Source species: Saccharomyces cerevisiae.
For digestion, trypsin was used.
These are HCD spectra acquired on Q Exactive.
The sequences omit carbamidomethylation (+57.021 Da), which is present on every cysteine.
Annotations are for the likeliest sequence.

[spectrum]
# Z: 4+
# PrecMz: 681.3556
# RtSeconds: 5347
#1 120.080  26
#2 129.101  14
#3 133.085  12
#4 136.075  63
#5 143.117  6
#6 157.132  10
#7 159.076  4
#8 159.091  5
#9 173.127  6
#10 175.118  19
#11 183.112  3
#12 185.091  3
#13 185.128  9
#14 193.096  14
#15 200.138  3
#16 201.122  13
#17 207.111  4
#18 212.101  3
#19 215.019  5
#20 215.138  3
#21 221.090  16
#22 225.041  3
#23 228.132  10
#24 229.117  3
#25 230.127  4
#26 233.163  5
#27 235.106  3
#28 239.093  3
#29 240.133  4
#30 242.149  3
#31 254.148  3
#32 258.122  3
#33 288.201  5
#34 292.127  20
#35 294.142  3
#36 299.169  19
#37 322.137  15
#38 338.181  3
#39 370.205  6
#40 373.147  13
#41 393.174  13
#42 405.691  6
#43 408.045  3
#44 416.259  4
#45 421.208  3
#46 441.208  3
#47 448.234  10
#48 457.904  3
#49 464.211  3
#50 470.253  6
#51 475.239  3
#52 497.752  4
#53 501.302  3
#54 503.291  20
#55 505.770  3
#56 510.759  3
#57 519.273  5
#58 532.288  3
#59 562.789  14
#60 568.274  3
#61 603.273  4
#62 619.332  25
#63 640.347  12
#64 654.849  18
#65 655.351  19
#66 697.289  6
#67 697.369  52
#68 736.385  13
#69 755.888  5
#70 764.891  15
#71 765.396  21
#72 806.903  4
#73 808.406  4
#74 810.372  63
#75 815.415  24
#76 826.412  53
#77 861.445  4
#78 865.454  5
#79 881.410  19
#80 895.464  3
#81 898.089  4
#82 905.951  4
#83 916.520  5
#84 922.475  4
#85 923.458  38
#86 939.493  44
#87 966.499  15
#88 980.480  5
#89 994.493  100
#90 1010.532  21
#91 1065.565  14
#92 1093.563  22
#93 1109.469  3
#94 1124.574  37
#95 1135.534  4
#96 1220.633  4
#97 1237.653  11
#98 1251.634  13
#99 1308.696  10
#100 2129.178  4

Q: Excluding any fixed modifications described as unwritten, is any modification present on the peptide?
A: No, none.

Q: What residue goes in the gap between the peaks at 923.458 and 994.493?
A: Gap 71.035: alanine (A), residue mass 71.037.

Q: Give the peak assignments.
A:
| m/z | ion |
|---|---|
| 175.118 | y1 |
| 288.201 | y2 |
| 416.259 | y3 |
| 503.291 | y4 |
| 640.347 | y5 |
| 697.369 | y6 |
| 826.412 | y7 |
| 939.493 | y8 |
| 470.253 | y8(2+) |
| 1010.532 | y9 |
| 505.770 | y9(2+) |
| 1124.574 | y10 |
| 562.789 | y10(2+) |
| 1237.653 | y11 |
| 619.332 | y11(2+) |
| 1308.696 | y12 |
| 654.849 | y12(2+) |
| 736.385 | y13(2+) |
| 764.891 | y14(2+) |
| 815.415 | y15(2+) |
| 532.288 | b4 |
| 810.372 | b6 |
| 405.691 | b6(2+) |
| 923.458 | b7 |
| 994.493 | b8 |
| 497.752 | b8(2+) |
| 1093.563 | b9 |
| 1251.634 | b11 |
| 808.406 | y7-18 |
| 922.475 | y8-17 |
| 1220.633 | y11-17 |
| 755.888 | y14-18(2+) |
| 806.903 | y15-17(2+) |
| 233.163 | a2 |
| 895.464 | a7 |
| 966.499 | a8 |
| 1065.565 | a9 |
| 157.132 | internal IA-28 |
| 159.076 | internal TG |
| 173.127 | internal VT-28 |
| 183.112 | internal VT-18 |
| 185.128 | internal IA |
| 193.096 | internal GY-28 |
| 200.138 | internal LN-28 |
| 201.122 | internal VT |
| 207.111 | internal YA-28 |
| 221.090 | internal GY |
| 228.132 | internal LN |
| 229.117 | internal DI |
| 235.106 | internal YA |
| 242.149 | internal QL |
| 292.127 | internal GYA |
| 299.169 | internal ALN |
| 322.137 | internal TGY |
| 370.205 | internal ALNA |
| 393.174 | internal TGYA |
| 421.208 | internal VTGY |
| 120.080 | imm. F |
| 136.075 | imm. Y |
| 655.351 | y12(2+) 13C |
| 765.396 | y14(2+) 13C |

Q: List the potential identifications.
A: LFDRYDIAVTGYALNALEGHSQLR
ID confidence: firm, 99%
Close rivals: none found

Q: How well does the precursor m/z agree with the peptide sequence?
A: The calculated m/z is 681.3541, so the error is +2.1 ppm.

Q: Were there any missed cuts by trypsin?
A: 1 missed, following R4.

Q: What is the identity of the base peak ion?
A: The ion at m/z 994.493 is b8, corresponding to the first 8 residues (LFDRYDIA), charge 1+.